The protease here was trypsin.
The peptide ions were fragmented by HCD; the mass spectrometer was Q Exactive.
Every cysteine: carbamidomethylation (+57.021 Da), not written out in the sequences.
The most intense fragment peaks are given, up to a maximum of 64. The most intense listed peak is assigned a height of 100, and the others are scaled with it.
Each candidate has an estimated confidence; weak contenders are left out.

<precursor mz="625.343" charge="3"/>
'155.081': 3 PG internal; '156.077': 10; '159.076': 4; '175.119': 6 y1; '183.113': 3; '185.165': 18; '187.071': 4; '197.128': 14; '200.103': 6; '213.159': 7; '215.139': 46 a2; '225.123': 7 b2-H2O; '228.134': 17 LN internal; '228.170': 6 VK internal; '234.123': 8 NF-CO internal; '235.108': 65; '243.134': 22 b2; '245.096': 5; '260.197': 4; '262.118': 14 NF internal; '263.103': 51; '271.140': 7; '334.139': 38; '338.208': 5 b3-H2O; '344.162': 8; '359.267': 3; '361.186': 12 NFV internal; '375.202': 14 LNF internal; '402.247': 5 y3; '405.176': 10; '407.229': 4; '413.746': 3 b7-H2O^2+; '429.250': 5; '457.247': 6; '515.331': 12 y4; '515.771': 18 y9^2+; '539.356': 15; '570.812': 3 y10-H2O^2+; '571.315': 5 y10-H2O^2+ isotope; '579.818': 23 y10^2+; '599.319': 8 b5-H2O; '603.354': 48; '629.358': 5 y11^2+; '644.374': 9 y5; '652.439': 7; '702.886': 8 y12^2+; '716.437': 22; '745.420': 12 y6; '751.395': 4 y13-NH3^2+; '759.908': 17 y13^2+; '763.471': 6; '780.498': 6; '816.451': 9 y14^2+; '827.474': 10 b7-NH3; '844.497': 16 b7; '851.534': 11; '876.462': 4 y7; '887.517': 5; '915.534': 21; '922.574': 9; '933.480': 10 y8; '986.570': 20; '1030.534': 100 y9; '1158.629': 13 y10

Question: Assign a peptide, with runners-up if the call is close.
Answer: ELLNFVKPGMTELQVR [0.99]

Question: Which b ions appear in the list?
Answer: b2 and b7.

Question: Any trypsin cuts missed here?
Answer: No, none.